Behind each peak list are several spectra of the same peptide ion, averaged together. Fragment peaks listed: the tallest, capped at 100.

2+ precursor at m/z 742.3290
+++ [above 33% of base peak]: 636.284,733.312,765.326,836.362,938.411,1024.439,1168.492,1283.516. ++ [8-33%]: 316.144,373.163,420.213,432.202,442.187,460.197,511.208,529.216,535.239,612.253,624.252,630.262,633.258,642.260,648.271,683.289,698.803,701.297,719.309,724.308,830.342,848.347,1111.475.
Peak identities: [(420.21, "y4"), (535.24, "y5 +D"), (636.28, "y6 +T"), (765.33, "y7 +E"), (836.36, "y8 +A"), (1024.44, "y10 +ST"), (1111.48, "y11 +S"), (1168.49, "y12 +G"), (1283.52, "y13 +D"), (642.26, "y13^2"), (698.80, "y14^2 +L"), (316.14, "b3 +SLD"), (373.16, "b4 +G"), (460.20, "b5 +S"), (648.27, "b7 +ST"), (719.31, "b8 +A"), (848.35, "b9 +E"), (633.26, "y13-H2O^2"), (442.19, "b5-H2O"), (529.22, "b6-H2O"), (630.26, "b7-H2O"), (701.30, "b8-H2O"), (830.34, "b9-H2O"), (432.20, "a5"), (733.31, "precursor-H2O^2")]
Best match: SLDGSSTAETDSTGR
P(correct): 0.99
Modifications: none | Elemental formula: C56H94N18O29 | Monoisotopic mass: 1482.6434 Da | Backbone bonds with an ion: 10 of 14

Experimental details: In terms of species, the sample is from Zea mays. Which fragmentation method? CID.